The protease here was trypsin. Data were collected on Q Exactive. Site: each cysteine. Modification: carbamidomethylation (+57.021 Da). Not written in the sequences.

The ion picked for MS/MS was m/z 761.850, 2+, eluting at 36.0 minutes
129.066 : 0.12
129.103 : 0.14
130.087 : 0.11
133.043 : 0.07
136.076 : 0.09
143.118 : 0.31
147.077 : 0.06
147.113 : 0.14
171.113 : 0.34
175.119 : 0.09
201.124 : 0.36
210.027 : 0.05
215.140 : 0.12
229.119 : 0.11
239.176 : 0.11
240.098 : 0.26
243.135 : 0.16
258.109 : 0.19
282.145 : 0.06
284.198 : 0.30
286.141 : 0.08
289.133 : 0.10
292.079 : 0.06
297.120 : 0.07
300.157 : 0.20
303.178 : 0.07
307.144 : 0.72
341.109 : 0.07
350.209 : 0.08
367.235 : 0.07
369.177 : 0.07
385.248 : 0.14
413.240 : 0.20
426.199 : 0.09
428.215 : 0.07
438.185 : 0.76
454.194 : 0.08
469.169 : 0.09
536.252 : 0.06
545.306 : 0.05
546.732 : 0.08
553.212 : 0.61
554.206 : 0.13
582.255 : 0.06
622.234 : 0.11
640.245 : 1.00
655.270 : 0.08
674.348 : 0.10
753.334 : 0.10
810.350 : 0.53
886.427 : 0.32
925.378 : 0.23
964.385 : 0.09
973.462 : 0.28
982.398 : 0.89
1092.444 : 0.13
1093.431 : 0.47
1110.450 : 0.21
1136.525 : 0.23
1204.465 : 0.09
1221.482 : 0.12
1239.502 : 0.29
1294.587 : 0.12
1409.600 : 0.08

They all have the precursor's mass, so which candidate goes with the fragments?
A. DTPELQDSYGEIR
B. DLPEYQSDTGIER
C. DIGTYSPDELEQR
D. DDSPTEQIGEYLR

Option C, DIGTYSPDELEQR.

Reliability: 90%
Annotated peaks: Imm-Y (136.08), y1+ (175.12), a2+ (201.12), b2+ (229.12), b3+ (286.14), y2+ (303.18), b4-H2O+ (369.18), y4+ (545.31), y5+ (674.35), y7+ (886.43), y8+ (973.46), y9+ (1136.53), y11+ (1294.59)